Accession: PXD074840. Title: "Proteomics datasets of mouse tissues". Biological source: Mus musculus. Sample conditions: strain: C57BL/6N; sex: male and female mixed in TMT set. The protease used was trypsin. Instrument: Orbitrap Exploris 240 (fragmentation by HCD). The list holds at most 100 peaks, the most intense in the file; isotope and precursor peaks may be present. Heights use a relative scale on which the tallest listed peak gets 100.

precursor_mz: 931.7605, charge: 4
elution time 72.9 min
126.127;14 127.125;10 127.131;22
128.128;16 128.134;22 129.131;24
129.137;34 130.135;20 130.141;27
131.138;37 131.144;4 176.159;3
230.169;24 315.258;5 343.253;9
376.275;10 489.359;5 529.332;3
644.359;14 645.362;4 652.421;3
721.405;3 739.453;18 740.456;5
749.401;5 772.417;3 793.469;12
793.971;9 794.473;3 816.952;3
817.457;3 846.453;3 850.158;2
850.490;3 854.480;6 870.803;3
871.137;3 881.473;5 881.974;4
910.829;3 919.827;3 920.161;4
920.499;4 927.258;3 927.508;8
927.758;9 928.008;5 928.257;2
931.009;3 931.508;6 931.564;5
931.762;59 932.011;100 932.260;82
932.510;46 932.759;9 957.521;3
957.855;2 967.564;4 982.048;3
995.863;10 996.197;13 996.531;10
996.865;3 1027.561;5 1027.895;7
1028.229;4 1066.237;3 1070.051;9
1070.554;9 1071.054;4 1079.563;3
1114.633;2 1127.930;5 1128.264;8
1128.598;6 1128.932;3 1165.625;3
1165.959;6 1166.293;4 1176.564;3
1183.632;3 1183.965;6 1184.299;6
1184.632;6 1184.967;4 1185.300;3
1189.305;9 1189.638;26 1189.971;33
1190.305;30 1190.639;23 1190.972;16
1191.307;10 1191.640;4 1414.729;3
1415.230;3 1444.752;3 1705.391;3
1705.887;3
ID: (+229.16)-LWDQTSSEVK(+229.16)EVYDK(+229.16)NFLDSYIK(+229.16) - 0.99
Molecular formula: C160[13C]16H271N33[15N]4O50
Calculated monoisotopic mass: 3723.0219 Da
Intensity explained: 77%
Bond coverage: 15 of 22
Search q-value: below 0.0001
Organism: Mus musculus
Precursor neutral mass: 3723.013 Da
Peak labels: precursor++++ isotope 932.011; precursor++++ 2nd isotope 932.260; precursor++++ 931.762; precursor++++ 3rd isotope 932.510; reporter 131.138; reporter 129.137; reporter 130.141; whole tag 230.169; reporter 129.131; reporter 128.134; reporter 127.131; reporter 130.135; y4 739.453; reporter 128.128; b3 644.359; reporter 126.127; b19+++ isotope 996.197; y9++ 793.469; reporter 127.125; b19+++ 995.863; y1 376.275; b19+++ 2nd isotope 996.531; b14++ isotope 1070.554; b1 343.253; y9++ isotope 793.971; b14++ 1070.051; precursor-NH3++++ isotope 927.758; precursor-NH3++++ 927.508; y22+++ isotope 1128.264; y20+++ isotope 1027.895; y5 854.480; y22+++ 2nd isotope 1128.598; precursor-NH3++++ 2nd isotope 928.008; y4 isotope 740.456; y20+++ 1027.561; y22+++ 1127.930; b11++ 881.473; a1 315.258; y2 489.359; b17+++ isotope 920.161; b17+++ 2nd isotope 920.499; y20+++ 2nd isotope 1028.229; b11++ isotope 881.974; y6 967.564; b3 isotope 645.362; b14++ 2nd isotope 1071.054; reporter 131.144; b19+++ 3rd isotope 996.865; b17+++ 919.827; precursor-H2O++++ 927.258; b16+++ isotope 871.137; y15+++ isotope 850.490; b10++ 816.952; b10++ isotope 817.457; b2 529.332; b8 1176.564; b4 772.417; b16+++ 870.803; y22+++ 3rd isotope 1128.932; b18+++ 957.521; y12++ 982.048; y9++ 2nd isotope 794.473; y3 652.421; b18+++ isotope 957.855; precursor-NH3++++ 3rd isotope 928.257; y7 1114.633; y15+++ 850.158